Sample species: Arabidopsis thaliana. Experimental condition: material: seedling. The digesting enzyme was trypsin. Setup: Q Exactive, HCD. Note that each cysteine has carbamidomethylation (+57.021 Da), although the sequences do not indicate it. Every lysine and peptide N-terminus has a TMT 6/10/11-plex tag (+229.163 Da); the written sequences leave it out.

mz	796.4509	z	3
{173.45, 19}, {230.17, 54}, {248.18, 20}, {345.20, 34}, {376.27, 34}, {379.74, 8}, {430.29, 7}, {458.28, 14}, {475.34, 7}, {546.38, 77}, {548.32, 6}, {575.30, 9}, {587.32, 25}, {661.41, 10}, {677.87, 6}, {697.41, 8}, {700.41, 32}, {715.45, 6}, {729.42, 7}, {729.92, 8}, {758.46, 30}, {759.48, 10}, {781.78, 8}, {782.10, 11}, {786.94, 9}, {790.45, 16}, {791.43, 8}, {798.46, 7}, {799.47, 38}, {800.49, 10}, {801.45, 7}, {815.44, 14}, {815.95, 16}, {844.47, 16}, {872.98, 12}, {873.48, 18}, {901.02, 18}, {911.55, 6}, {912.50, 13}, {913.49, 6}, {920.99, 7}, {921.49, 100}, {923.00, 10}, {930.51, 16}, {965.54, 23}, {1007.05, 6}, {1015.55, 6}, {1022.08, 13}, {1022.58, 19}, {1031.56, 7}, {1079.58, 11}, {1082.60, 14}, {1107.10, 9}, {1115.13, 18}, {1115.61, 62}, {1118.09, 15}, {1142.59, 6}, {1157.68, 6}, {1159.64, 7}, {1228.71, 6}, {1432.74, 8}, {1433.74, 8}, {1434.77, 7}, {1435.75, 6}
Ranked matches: {"DIELVMTQAGVSRPN[Deamidated]AVK": 0.99}
Precursor error: +0.5 ppm
Intensity explained: 64%
Bonds covered: 14 of 17
Observed mass: 2386.331 Da
Stretches of unproven order: G10-R13
Interpreted peaks:
921.49	b15++
546.38	y3
230.17	intact tag
799.47	b5
345.20	b1
376.27	y1
700.41	b4
758.46	y5
587.32	b3
965.54	y16++
1022.58	y17++ isotope
901.02	y15++
815.95	b13++ isotope
930.51	b6
790.45	precursor-H2O+++
844.47	y14++
458.28	b2
815.44	b13++
1022.08	y17++
912.50	b6-H2O
661.41	y4
379.74	y5++
729.92	y12++ isotope
729.42	y12++
475.34	y2
1031.56	b7
430.29	a2
1142.59	b8-NH3
1157.68	y9
1228.71	y10